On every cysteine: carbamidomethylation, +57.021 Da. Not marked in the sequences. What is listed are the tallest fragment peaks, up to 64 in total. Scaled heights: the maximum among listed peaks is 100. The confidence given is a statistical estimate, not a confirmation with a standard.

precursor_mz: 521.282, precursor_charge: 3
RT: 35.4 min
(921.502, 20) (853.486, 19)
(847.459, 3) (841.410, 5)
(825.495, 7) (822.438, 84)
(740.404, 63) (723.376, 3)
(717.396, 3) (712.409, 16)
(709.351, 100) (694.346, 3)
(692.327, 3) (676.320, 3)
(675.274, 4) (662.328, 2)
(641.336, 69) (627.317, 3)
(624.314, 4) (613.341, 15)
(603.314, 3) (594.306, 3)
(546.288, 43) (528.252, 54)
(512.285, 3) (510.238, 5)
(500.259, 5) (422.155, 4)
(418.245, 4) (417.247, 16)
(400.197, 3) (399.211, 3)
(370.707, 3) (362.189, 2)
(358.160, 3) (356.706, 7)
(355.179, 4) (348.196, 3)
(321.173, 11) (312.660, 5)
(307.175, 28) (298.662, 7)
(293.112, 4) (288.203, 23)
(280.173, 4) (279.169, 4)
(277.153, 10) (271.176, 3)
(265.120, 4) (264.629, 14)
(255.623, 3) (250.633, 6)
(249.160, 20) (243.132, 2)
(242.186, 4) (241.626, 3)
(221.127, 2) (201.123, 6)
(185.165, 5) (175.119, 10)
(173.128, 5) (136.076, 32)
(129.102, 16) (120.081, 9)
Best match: ERNQLVIYEEIR
Confidence: 99%
Formula: C68H112N20O22
Calculated mass: 1560.8260 Da
Bonds covered: 9 of 11
Observed mass: 1560.824 Da
Order taken from the database: E1-N3
Peak labels:
y(5): 709.35
y(6): 822.44
b(5): 641.34
b(6): 740.40
b(4): 528.25
y(4): 546.29
imm(Y): 136.08
y(2): 288.20
internal IY-CO: 249.16
y(7): 921.50
b(7): 853.49
y(3): 417.25
a(6): 712.41
a(5): 613.34
b(4)++: 264.63
b(5)++: 321.17
internal IY: 277.15
y(1): 175.12
a(7): 825.50
b(4)-H2O: 510.24
b(5)-NH3++: 312.66
a(4): 500.26
internal YEE: 422.16
y(5)++: 355.18
internal YE: 293.11
b(5)-NH3: 624.31
internal YE-CO: 265.12
b(7)-H2O++: 418.25
y(2)-NH3: 271.18
b(6)++: 370.71
internal RNQ: 399.21
y(5)-NH3: 692.33
b(4)-H2O++: 255.62
b(3): 400.20
b(6)-NH3: 723.38
internal EI: 243.13
b(6)-NH3++: 362.19

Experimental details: MS2 fragmentation method: HCD. The peptides are synthetic standards.